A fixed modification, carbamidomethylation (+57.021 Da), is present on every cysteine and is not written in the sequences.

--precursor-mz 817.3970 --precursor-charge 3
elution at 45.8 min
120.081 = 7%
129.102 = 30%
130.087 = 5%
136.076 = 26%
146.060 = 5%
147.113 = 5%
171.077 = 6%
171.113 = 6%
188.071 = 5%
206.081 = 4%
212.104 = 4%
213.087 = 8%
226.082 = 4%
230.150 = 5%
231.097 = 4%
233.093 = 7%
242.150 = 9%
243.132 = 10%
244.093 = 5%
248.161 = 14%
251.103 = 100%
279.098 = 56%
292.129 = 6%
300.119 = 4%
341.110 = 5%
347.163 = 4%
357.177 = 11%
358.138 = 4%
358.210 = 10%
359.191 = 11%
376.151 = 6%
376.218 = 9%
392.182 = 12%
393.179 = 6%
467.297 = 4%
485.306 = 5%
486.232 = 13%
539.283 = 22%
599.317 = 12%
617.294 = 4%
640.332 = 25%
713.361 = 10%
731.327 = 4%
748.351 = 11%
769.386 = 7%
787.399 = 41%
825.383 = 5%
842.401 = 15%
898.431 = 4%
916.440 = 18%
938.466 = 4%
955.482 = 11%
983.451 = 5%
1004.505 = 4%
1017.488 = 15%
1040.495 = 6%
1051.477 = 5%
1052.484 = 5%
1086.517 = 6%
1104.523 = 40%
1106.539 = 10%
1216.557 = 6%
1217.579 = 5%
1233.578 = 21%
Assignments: 147.113 (y1 +K), 248.161 (y2 +T), 376.218 (y3 +Q), 539.283 (y4 +Y), 640.332 (y5 +T), 787.399 (y6 +F), 916.440 (y7 +E), 1017.488 (y8 +T), 1104.523 (y9 +S), 279.098 (b2 +DY), 392.182 (b3 +I), 748.351 (b6 +ENL), 1004.505 (b8 +KQ), 1233.578 (b10 +ND), 617.294 (b10^2), 129.102 (y1-18), 130.087 (y1-17), 230.150 (y2-18), 358.210 (y3-18), 359.191 (y3-17), 769.386 (y6-18), 898.431 (y7-18), 1086.517 (y9-18), 731.327 (b6-17), 1216.557 (b10-17), 251.103 (a2), 213.087 (internal TE-18), 226.082 (internal EN-18), 231.097 (internal TE), 243.132 (internal IE), 244.093 (internal EN), 292.129 (internal YQ), 357.177 (internal IEN), 358.138 (internal QND), 393.179 (internal TYQ), 486.232 (internal KQND), 120.081 (immonium F), 136.076 (immonium Y)
First choice: DYIENLKQNDISTEFTYQTK [very high]
PTMs: none
Calculated monoisotopic mass: 2449.1649 Da
Mass error: +1.7 ppm
Taxon: Homo sapiens
Residues whose order the peaks leave open: D1-Y2, E4-L6, K7-Q8, N9-D10

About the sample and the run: Sample from Homo sapiens. Fragmentation was carried out by HCD.